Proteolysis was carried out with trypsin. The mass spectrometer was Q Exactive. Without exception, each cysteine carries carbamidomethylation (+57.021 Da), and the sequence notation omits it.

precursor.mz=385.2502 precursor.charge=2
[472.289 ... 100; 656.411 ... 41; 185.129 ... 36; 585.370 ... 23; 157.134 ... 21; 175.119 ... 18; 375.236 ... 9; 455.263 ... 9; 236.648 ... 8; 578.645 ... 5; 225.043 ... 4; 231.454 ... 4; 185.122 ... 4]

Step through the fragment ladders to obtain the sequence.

At charge 2+, a precursor m/z of 385.2502 gives a neutral mass of 768.486 Da.

Beginning at water plus a proton (19.018), read the y ions from the C-terminus:
y1 175.119: +156.101 = R
y3 375.236: +200.117 = a gap that could be L/I + S, or T + V
y4 472.289: +97.053 = P
y5 585.370: +113.081 = L/I
y6 656.411: +71.041 = A
What remains between the final y ion and the whole peptide (MH+)? 113.08 = L/I

The steps fix LALP[gap 200.117]R, where a mass stands for residues that they leave open. L stands for leucine or isoleucine, which have the same mass.

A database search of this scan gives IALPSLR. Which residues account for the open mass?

The gap of 200.117 is SL, calculated 200.116.
The peptide's calculated mass is 768.486 Da.

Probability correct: 0.99
Peaks accounted for:
  157.134 a2
  175.119 y1
  185.129 b2
  236.648 y4++
  375.236 y3
  455.263 y4-NH3
  472.289 y4
  585.370 y5
  656.411 y6